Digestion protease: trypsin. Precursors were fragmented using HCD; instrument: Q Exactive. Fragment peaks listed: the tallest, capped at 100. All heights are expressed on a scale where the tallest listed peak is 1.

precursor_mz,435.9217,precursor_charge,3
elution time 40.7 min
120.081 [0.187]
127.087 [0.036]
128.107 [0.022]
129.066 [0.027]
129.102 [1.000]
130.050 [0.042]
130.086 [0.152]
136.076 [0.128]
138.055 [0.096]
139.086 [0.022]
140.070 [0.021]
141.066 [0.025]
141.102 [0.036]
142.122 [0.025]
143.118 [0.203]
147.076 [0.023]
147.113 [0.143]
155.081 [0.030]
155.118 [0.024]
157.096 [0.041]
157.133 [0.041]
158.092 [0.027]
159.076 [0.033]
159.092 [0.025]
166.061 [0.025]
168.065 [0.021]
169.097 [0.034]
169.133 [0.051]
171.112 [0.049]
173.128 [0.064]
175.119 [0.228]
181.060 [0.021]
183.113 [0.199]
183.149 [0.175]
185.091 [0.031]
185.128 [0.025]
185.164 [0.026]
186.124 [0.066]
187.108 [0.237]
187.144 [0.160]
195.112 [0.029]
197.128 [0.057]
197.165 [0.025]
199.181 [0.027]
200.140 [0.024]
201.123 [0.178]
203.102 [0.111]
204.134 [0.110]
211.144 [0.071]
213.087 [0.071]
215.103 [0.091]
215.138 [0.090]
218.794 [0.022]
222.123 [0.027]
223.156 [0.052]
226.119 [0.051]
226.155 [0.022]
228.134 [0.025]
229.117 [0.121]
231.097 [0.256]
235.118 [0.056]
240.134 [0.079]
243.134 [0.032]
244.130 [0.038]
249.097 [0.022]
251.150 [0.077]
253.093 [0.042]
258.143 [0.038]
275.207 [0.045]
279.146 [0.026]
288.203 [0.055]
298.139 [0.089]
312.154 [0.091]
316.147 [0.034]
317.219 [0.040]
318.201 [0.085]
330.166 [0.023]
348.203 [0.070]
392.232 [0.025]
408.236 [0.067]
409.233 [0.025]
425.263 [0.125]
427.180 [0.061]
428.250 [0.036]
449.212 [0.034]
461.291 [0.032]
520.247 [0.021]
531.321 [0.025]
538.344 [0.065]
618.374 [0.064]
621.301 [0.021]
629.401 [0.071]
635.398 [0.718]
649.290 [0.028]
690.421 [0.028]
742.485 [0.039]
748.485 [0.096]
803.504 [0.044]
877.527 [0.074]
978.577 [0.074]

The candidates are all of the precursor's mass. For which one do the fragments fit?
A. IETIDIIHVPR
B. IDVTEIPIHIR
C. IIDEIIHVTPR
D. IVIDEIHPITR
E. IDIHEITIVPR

IDVTEIPIHIR, candidate B. b and y ions matched: 3 for A, 10 for B, 1 for C, 1 for D and 4 for E.

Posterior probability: 99%
Interpreted peaks: y5 at 635.398 | y1 at 175.119 | a2 at 201.123 | y3 at 425.263 | b2 at 229.117 | y6 at 748.485 | int VTE-H2O at 312.154 | y5++ at 318.201 | y7 at 877.527 | y8 at 978.577 | int PIH at 348.203 | y3-NH3 at 408.236 | y4 at 538.344 | y5-NH3 at 618.374 | y2 at 288.203 | y1-NH3 at 158.092 | int VTE at 330.166